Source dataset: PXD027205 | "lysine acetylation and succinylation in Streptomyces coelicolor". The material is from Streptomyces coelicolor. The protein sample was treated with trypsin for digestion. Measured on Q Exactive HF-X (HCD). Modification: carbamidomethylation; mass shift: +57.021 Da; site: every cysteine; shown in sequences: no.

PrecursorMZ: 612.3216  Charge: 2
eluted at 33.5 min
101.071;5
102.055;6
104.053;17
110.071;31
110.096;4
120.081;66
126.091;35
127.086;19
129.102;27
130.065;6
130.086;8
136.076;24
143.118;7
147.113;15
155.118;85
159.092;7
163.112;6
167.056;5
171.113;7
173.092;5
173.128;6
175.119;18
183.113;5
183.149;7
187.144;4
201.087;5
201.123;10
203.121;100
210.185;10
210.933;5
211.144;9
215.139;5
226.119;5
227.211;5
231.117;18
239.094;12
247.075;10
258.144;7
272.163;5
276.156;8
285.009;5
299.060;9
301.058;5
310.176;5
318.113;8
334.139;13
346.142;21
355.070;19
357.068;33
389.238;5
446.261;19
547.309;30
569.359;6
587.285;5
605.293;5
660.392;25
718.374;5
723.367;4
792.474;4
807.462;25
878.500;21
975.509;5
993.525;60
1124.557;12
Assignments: y_1 +K = 147.113 | y_2 +E = 276.156 | y_3 +L = 389.238 | y_4 +G = 446.261 | y_5 +T = 547.309 | y_6 +L = 660.392 | y_7 +F = 807.462 | y_8 +A = 878.500 | y_9 +D = 993.525 | y_10 +M = 1124.557 | b_2 +VM = 231.117 | b_3 +D = 346.142 | y_1-H2O = 129.102 | y_1-NH3 = 130.086 | y_2-H2O = 258.144 | y_9-H2O = 975.509 | a_2 = 203.121 | internal-GL-CO = 143.118 | internal-GL = 171.113 | internal-LT-CO = 187.144 | internal-LT = 215.139 | internal-MD = 247.075 | internal-LTG = 272.163 | internal-MDA = 318.113 | internal-DAF = 334.139 | Imm-E = 102.055 | Imm-M = 104.053 | Imm-F = 120.081
Possible identities:
* VMDAFLTGLEK: 99%
Modified residues: none; Molecular formula: C55H90N12O17S; Calculated monoisotopic mass: 1222.6268 Da; Error: +1.5 ppm; Share of listed intensity explained: 56%; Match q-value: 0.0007; From protein: Transaldolase 2 (tal2, Q9XAC0); Location: 175-185; Organism: Streptomyces coelicolor; Neutral mass: 1222.629 Da